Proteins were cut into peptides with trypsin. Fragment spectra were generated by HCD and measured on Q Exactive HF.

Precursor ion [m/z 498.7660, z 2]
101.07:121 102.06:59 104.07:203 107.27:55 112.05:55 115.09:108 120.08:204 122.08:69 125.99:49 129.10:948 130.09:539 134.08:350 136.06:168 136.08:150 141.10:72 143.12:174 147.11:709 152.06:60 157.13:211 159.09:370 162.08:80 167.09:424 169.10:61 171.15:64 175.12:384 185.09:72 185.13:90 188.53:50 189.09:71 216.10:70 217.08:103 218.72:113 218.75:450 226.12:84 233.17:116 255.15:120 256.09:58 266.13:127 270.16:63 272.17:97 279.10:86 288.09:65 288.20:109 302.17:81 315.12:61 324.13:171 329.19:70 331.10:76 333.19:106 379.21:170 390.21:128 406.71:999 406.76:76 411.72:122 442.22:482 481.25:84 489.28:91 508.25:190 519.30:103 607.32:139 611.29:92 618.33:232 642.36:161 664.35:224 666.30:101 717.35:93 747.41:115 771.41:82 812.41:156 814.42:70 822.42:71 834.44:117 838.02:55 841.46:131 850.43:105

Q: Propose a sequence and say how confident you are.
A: LAH(cam)EVGWK (very likely)

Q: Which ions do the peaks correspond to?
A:
406.71 → y6++
129.10 → y1-H2O
147.11 → y1
130.09 → y1-NH3
442.22 → y7++
159.09 → imm. W
618.33 → y5
664.35 → b6
157.13 → a2
508.25 → b4
379.21 → b3
812.41 → y6
607.32 → b5
390.21 → y3
333.19 → y2
850.43 → b7
489.28 → y4
185.13 → b2
822.42 → a7
102.06 → imm. E